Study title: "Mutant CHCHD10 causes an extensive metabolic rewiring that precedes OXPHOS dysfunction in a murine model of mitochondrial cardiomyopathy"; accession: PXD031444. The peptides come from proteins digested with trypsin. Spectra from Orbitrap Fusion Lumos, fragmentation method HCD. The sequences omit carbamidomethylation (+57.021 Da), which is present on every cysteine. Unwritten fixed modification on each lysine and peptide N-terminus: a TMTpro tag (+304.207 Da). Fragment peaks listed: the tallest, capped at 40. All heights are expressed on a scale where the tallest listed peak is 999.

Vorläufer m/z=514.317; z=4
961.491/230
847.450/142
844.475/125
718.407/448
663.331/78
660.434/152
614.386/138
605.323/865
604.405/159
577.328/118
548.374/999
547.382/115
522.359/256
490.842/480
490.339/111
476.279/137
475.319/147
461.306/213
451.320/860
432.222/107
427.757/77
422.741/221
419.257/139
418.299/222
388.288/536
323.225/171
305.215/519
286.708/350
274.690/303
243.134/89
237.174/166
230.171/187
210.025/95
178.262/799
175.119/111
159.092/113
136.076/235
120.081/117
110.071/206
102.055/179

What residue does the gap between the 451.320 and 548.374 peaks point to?
Delta = 97.054; match: proline (P) (residue mass 97.053).

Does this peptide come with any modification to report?
No, none to report.

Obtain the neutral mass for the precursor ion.
2053.239 Da, i.e. (m/z − 1.00728) × 4.

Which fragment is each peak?
451.320 is y(1), 548.374 is y(2), 274.690 is y(2)²⁺, 490.842 is y(3)²⁺, 547.382 is y(4)²⁺, 604.405 is y(5)²⁺, 419.257 is b(1), 476.279 is b(2), 605.323 is b(3), 718.407 is b(4), 847.450 is b(5), 961.491 is b(6), 577.328 is a(3), 243.134 is int(EL), 660.434 is int(NIK), 102.055 is E immonium, 305.215 is whole tag

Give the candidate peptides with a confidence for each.
NGELENIKPK (confidence 0.99)

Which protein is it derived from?
Platelet-activating factor acetylhydrolase IB subunit alpha2 (Pafah1b2, Q61206), residues 87 to 96.